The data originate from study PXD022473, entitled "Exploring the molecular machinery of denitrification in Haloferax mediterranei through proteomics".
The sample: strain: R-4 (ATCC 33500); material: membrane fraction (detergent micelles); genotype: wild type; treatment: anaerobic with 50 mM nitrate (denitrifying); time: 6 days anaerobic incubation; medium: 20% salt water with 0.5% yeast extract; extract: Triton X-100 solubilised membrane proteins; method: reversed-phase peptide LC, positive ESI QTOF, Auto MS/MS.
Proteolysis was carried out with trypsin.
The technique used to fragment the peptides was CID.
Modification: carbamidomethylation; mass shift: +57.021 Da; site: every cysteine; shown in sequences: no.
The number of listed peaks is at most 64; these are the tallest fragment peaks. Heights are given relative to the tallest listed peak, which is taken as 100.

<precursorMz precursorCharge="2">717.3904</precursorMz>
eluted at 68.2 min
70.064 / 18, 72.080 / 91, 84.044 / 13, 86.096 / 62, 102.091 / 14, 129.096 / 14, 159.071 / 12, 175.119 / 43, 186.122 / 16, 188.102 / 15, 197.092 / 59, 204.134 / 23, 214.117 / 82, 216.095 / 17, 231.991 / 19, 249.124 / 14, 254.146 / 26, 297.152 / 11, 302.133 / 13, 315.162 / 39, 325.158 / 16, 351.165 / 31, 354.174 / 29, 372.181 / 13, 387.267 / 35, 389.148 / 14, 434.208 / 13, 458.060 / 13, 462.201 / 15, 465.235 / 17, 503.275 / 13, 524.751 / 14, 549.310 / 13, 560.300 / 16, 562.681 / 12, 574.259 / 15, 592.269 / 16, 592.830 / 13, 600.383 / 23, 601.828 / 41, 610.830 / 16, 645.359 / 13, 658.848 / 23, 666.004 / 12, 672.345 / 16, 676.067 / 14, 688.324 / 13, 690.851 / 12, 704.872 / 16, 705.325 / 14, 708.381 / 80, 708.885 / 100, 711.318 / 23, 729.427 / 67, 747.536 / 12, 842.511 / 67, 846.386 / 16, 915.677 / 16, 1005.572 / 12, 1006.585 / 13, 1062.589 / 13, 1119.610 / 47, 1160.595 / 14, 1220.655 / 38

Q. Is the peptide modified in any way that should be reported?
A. None to report.

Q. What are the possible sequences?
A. VNTGGYIENVLVR (prob. 99%)

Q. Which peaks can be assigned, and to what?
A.
precursor-NH3++: 708.885
imm. V: 72.080
b2: 214.117
precursor-H2O++: 708.381
y6: 729.427
y7: 842.511
imm. L/I: 86.096
b2-NH3: 197.092
y10: 1119.610
y1: 175.119
y11-H2O++: 601.828
b3: 315.162
y11: 1220.655
y3: 387.267
b4-H2O: 354.174
y12-H2O++: 658.848
y5: 600.383
NT internal: 216.095
a2: 186.122
y11++: 610.830
y10++: 560.300
b6: 592.269
NT-CO internal: 188.102
b6-H2O: 574.259
b11: 1160.595
b4: 372.181
b7-NH3: 688.324
y9: 1062.589
imm. E-H2O: 84.044
y8: 1005.572
b3-H2O: 297.152

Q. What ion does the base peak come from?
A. Ion precursor-NH3++ is the peak at m/z 708.885: the whole peptide after loss of ammonia.

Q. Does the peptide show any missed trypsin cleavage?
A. Missed sites: 0.

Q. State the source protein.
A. Phosphosulfolactate synthase (HFX_5167, I3R9U1), residues 84 to 96.